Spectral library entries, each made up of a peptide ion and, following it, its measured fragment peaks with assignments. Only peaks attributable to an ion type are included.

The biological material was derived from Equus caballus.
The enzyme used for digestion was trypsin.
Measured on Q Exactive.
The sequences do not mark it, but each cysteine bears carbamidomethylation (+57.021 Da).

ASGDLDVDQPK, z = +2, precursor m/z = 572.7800
129.1026; 100 [y1-H2O]
244.1661; 73 [y2]
159.0768; 67 [b2]
131.0819; 49 [a2]
147.1130; 42 [y1]
701.3470; 40 [y6]
260.0882; 36 [int(SGD)]
355.1988; 27 [y3-NH3]
141.0663; 27 [b2-H2O]
130.0866; 22 [y1-NH3]
487.2529; 18 [y4]
814.4293; 17 [y7]
586.3197; 16 [y5]
198.0878; 16 [b3-H2O]
226.1555; 15 [y2-H2O]
215.1030; 15 [int(DV)]
145.0611; 14 [int(SG)]
229.1184; 13 [int(DL)]
986.4760; 13 [y9]
187.1082; 12 [int(DV-CO)]
201.1238; 12 [int(DL-CO)]
101.0716; 11 [imm(Q)]
331.1251; 10 [b4]
Confidence: 99%

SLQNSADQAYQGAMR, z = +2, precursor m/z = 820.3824
173.1288; 100 [a2]
101.0716; 81 [imm(Q)]
175.1195; 56 [y1]
924.4371; 47 [y8]
1039.4613; 44 [y9]
136.0760; 44 [imm(Y)]
1311.5664; 43 [y12]
796.3766; 43 [y7]
434.2181; 40 [y4]
1110.5033; 40 [y10]
1197.5299; 27 [y11]
243.1089; 24 [int(QN)]
725.3423; 24 [y6]
201.1238; 21 [b2]
562.2726; 18 [y5]
Confidence: 99%

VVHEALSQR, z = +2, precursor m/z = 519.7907
110.0719; 100 [imm(H)]
703.3744; 56 [y6]
574.3321; 47 [y5]
420.7206; 46 [y7++]
171.1496; 21 [a2]
267.1095; 21 [int(HE)]
840.4333; 19 [y7]
175.1194; 16 [y1]
239.1142; 14 [int(HE-CO)]
336.2036; 12 [b3]
237.1351; 8 [int(VH)]
249.0988; 8 [int(HE-H2O)]
503.2948; 7 [y4]
320.1364; 6 [int(HEA-H2O)]
390.2101; 5 [y3]
338.1466; 5 [int(HEA)]
373.1837; 5 [y3-NH3]
318.1930; 5 [b3-H2O]
685.3660; 5 [y6-H2O]
216.0981; 4 [int(SQ)]
451.2291; 4 [int(HEAL)]
286.1519; 3 [y2-NH3]
366.1780; 3 [int(VHE)]
209.1400; 3 [int(VH-CO)]
158.0928; 3 [y1-NH3]
112.0875; 3 [imm(R-NH3)]
470.2550; 2 [y8++]
411.7155; 2 [y7-H2O++]
201.0873; 2 [int(EA)]
Confidence: 99%

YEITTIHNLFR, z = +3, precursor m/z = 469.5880
136.0759; 100 [imm(Y)]
110.0718; 39 [imm(H)]
120.0811; 34 [imm(F)]
265.1183; 19 [a2]
686.3734; 16 [y5]
343.6906; 15 [y5++]
549.3160; 12 [y4]
175.1192; 10 [y1]
900.5026; 7 [y7]
102.0555; 6 [imm(E)]
293.1133; 5 [b2]
1001.5514; 5 [y8]
799.4564; 5 [y6]
501.2788; 4 [y8++]
322.1867; 2 [y2]
Confidence: 99%

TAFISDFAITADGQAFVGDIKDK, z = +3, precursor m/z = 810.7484
120.0813; 100 [imm(F)]
129.1027; 32 [y1-H2O]
145.0976; 27 [a2]
173.0925; 23 [b2]
350.1352; 13 [int(SDF)]
421.1726; 12 [int(SDFA)]
320.1612; 11 [b3]
101.0717; 8 [imm(Q)]
147.1133; 8 [y1]
675.3660; 7 [y6]
157.1339; 7 [int(AI-CO)]
185.1291; 7 [int(AI)]
1464.7302; 6 [y14]
262.1404; 6 [y2]
201.1239; 6 [int(IS)]
219.1134; 6 [int(AF)]
503.3197; 6 [y4]
774.4352; 5 [y7]
130.0867; 5 [y1-NH3]
1177.6217; 5 [y11]
390.2350; 5 [y3]
263.1035; 5 [int(DF)]
334.1405; 5 [int(DFA)]
921.5065; 4 [y8]
191.1185; 4 [int(AF-CO)]
235.1082; 4 [int(DF-CO)]
173.1291; 4 [int(IS-CO)]
1363.6846; 4 [y13]
157.0974; 3 [int(VG)]
992.5469; 3 [y9]
Confidence: 99%